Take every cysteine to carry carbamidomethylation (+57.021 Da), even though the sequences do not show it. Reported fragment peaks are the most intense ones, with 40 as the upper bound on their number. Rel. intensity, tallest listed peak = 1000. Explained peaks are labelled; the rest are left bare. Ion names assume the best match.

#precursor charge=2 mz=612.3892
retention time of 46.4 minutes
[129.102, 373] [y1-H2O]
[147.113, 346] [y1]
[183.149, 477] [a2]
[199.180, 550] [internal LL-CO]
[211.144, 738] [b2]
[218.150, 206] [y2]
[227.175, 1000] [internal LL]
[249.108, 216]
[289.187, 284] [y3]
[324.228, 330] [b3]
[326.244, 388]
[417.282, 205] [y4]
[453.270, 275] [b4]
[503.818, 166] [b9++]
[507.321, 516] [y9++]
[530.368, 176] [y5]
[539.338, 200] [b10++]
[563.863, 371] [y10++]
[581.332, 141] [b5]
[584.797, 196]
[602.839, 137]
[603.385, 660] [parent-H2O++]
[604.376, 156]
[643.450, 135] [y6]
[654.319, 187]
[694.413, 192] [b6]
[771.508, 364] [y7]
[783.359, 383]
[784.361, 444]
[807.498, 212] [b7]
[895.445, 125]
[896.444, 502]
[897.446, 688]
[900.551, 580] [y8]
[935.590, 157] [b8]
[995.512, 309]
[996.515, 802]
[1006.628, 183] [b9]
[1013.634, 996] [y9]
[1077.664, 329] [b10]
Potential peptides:
* PLLEQLLKAAK, 99%
Elemental formula: C57H102N14O15 | Theoretical neutral mass: 1222.7649 Da | Measured neutral mass: 1222.764 Da | Order taken from the database: none

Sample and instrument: Sample details: run type: standard. Ions fragmented via HCD. These are synthetic peptides, not a digest.